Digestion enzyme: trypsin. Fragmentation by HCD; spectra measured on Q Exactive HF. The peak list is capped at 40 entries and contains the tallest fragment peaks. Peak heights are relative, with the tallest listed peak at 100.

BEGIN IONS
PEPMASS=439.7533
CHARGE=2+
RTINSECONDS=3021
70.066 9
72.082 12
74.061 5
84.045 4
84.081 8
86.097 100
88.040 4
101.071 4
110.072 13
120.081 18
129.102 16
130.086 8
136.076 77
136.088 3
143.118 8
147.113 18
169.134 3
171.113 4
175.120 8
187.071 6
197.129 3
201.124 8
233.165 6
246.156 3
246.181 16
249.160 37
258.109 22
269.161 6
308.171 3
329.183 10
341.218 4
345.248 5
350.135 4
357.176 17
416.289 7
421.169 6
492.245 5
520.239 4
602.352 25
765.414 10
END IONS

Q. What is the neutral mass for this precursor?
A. It is 877.492 Da, since (m/z − 1.00728) × 2 gives that value.

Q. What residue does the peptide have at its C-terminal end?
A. K (lysine).

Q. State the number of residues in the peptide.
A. Length: 8 residues.

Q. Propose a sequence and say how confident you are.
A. LYGEAVVK 99%

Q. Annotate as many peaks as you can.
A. 72.082 V immonium | 84.045 E-H2O immonium | 84.081 K-NH3 immonium | 86.097 L/I immonium | 129.102 y1-H2O | 130.086 y1-NH3 | 136.076 Y immonium | 143.118 internal AV-CO | 147.113 y1 | 171.113 internal AV | 187.071 internal GE | 246.181 y2 | 249.160 a2 | 258.109 internal GEA | 345.248 y3 | 350.135 internal YGE | 357.176 internal GEAV | 416.289 y4 | 421.169 internal YGEA | 602.352 y6 | 765.414 y7

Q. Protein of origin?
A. Lipid droplet localized protein (ldp-1, Q9GZE9, Caenorhabditis elegans), residues 94 to 101.

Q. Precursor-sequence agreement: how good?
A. The theoretical value, m/z 439.7527, yields a relative error of +1.3 ppm.